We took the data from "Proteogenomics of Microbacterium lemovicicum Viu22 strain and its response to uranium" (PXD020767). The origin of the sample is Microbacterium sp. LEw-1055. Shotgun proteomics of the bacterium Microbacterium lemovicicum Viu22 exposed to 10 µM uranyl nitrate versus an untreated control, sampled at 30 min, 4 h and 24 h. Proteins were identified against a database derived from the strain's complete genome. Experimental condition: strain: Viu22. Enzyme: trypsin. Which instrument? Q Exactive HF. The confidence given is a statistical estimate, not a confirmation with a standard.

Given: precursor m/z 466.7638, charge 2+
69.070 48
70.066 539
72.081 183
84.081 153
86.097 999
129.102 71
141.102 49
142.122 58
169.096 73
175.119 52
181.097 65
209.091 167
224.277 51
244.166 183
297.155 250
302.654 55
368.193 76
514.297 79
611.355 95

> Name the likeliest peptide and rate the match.
(pyro)-QPIPAQAPK
Probability: 0.99
Competing matches: nothing close

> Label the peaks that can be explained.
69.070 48 ?
70.066 539 imm P
72.081 183 ?
84.081 153 imm K-NH3
86.097 999 imm L/I
129.102 71 y1-H2O
141.102 49 int. PA-CO
142.122 58 ?
169.096 73 int. PA
175.119 52 ?
181.097 65 a2
209.091 167 b2
224.277 51 ?
244.166 183 y2
297.155 250 int. PAQ
302.654 55 ?
368.193 76 int. PAQA
514.297 79 y5
611.355 95 y6

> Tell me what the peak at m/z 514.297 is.
The peak at m/z 514.297 is y5: the last 5 residues (AQAPK), charge 1+.

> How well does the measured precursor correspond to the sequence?
Compared with the calculated m/z (466.7636), the error amounts to +0.4 ppm.